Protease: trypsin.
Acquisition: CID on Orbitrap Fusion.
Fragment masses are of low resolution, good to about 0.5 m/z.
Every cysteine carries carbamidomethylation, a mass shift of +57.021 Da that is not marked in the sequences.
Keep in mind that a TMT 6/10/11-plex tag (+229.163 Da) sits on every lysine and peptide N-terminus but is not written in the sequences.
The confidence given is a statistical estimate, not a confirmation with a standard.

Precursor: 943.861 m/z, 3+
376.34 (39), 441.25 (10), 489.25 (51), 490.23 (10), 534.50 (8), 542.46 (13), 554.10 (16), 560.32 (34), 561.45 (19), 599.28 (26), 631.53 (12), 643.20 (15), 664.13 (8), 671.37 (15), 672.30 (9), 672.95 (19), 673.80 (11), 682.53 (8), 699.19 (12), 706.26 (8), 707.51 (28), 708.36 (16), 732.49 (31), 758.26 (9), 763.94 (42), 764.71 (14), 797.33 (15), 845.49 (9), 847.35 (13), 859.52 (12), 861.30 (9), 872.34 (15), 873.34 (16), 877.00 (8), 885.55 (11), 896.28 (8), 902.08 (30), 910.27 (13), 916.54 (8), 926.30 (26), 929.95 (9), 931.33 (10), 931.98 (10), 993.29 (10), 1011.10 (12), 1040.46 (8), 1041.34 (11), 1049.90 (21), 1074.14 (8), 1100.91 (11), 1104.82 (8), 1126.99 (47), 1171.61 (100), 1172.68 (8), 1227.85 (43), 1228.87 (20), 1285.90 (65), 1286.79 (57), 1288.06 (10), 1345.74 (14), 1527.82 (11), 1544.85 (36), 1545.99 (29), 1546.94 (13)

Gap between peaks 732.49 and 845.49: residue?
Observed 113.00, residue mass 113.08, matched to leucine or isoleucine (L/I).

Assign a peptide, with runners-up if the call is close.
EALQSNPDLFSIPDDLITAAIK
Certainty: confident, 99%

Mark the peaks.
mz,ion
376.34,y1
489.25,y2
560.32,y3
631.53,y4
732.49,y5
845.49,y6
1285.90,y10
873.34,y14^2+
931.33,y15^2+
671.37,b4
758.26,b5
872.34,b6
1544.85,b12
993.29,b16^2+
1049.90,b17^2+
1227.85,b21^2+
542.46,y3-H2O
707.51,b11-H2O^2+
763.94,b12-H2O^2+
1040.46,b17-H2O^2+
1126.99,b19-H2O^2+
490.23,y2 iso1
1286.79,y10 iso1
1545.99,b12 iso1

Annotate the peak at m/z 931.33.
m/z 931.33 is y15^2+: the last 15 residues (DLFSIPDDLITAAIK), charge 2+.

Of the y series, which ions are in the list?
y1, y2, y3, y4, y5, y6, y10, y14 and y15.